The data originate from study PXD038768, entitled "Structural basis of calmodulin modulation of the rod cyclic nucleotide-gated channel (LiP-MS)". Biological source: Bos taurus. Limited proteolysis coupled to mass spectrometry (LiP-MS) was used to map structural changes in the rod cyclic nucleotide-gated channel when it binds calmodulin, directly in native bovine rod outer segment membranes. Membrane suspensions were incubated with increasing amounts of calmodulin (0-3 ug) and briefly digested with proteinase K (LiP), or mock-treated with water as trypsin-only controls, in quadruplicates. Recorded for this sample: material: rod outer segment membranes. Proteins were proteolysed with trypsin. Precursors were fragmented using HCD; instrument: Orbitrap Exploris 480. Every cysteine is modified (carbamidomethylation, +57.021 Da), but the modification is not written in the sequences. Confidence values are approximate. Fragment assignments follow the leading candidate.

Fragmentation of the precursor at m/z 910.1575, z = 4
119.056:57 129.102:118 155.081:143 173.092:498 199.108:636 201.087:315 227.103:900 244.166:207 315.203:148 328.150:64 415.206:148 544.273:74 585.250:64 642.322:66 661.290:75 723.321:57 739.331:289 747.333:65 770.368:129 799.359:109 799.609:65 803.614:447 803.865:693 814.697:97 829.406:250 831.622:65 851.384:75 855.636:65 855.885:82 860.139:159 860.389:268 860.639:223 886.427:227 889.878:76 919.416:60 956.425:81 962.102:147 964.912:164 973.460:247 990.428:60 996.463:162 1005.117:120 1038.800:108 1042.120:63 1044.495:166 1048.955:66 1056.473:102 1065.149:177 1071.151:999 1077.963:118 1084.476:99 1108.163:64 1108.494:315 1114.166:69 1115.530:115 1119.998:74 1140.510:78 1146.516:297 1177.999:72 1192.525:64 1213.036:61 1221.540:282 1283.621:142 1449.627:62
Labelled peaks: 244.166 y2, 315.203 y3, 544.273 y6, 829.406 y9, 415.206 y9(2+), 886.427 y10, 973.460 y11, 1044.495 y12, 1115.530 y13, 1283.621 y15, 642.322 y15(2+), 889.878 y19(2+), 1108.494 y23(2+), 739.331 y23(3+), 1221.540 y25(2+), 814.697 y25(3+), 919.416 y28(3+), 962.102 y30(3+), 1005.117 y31(3+), 1038.800 y32(3+), 1071.151 y33(3+), 1114.166 y34(3+), 1146.516 y35(3+), 860.139 y35(4+), 201.087 b2, 1177.999 b22(2+), 129.102 y1-H2O, 956.425 y11-NH3, 1213.036 y25-NH3(2+), 173.092 a2, 155.081 internal-GP, 199.108 internal-PT, 227.103 internal-EP, 328.150 internal-EPT, 585.250 internal-PTEGAE, 860.389 y35(4+)+i, 860.639 y35(4+)+2i
Hits:
1. AEPEPTEGAEGKPEPPKDAEQEPAAASGPSTGGDAPK with a calcium ion in place of two protons (+37.947 Da) (unlocalised) 0.90
Protein: Brain acid soluble protein 1 (BASP1, P80724)
Protein positions: 88-124
Taxon: Bos taurus
Measured neutral mass: 3636.601 Da